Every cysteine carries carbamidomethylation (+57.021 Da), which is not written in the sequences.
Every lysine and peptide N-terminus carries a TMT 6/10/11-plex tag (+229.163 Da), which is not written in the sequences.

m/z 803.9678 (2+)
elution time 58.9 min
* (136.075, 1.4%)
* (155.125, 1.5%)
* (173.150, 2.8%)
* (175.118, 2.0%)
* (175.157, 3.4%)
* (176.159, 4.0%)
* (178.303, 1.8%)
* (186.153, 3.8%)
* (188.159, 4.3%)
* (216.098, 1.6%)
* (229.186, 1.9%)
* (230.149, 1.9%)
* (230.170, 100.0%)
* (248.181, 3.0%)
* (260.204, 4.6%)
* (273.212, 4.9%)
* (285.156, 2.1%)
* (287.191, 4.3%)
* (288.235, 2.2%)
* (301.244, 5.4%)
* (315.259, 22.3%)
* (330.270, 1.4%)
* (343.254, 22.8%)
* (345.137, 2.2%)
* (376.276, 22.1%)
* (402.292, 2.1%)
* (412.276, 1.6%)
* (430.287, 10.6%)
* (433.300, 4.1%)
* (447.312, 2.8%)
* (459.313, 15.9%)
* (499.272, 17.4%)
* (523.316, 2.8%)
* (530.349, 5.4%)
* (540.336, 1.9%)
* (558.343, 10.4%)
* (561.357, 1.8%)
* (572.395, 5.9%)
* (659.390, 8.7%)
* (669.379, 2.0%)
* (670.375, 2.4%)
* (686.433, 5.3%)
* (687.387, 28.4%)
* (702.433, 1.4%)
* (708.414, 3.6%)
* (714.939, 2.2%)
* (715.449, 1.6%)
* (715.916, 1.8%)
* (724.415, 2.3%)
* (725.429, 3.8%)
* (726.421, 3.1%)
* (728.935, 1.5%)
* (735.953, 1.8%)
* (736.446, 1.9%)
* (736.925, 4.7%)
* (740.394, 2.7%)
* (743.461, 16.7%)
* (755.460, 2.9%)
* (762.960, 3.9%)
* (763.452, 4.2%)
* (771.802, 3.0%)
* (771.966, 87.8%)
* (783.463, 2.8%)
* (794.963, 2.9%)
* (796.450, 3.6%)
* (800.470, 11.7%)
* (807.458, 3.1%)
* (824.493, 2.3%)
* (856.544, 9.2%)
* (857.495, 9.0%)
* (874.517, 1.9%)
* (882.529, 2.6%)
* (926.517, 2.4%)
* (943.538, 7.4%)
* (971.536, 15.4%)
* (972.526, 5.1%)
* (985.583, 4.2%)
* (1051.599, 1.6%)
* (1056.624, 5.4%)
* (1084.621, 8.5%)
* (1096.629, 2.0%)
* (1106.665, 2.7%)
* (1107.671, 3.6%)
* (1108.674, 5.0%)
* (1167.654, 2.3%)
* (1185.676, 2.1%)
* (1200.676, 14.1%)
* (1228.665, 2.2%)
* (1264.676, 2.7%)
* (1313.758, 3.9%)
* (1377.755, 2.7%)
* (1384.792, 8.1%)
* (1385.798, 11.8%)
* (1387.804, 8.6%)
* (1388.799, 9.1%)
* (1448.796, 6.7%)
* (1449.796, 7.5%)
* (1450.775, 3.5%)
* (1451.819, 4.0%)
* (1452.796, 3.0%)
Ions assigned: 230.170 = whole tag, 285.156 = internal IGN, 315.259 = a1+, 343.254 = b1+, 376.276 = y1+, 402.292 = a2+, 412.276 = b2-H2O+, 430.287 = b2+, 459.313 = y2-CH4SO+, 523.316 = y2+, 530.349 = a3+, 540.336 = b3-H2O+, 558.343 = b3+, 572.395 = y3-CH4SO+, 659.390 = a4+, 669.379 = b4-H2O+, 687.387 = b4+, 743.461 = y5-CH4SO+, 771.966 = precursor-CH4SO++, 794.963 = precursor-H2O++, 800.470 = b5+, 807.458 = y5+, 856.544 = y6-CH4SO+, 857.495 = b6+, 943.538 = a7+, 971.536 = b7+, 985.583 = y7-CH4SO+, 1056.624 = a8+, 1084.621 = b8+, 1167.654 = b9-CH4SO+, 1200.676 = y9-CH4SO+, 1264.676 = y9+
Rank 1: ISQEIGNLM(+15.99)K
Confidence in the match: 99%
Runners-up: nothing close
Formula: C64[13C]8H125N15[15N]2O21S; Monoisotopic mass: 1605.9166 Da; Error: +2.8 ppm; Matched intensity: 65%; Backbone bonds with an ion: 9 of 9; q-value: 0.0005; Measured neutral mass: 1605.921 Da; Order not shown by the fragments: none

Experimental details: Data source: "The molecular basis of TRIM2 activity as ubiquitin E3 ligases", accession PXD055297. The study's record names Homo sapiens and Mus musculus. Conditions of this sample: method: TMT isobaric labelling, high pH reversed-phase fractionation, nanoLC-MS/MS DDA; fraction: fraction 3. Digestion was done with trypsin. The fragments were produced by HCD.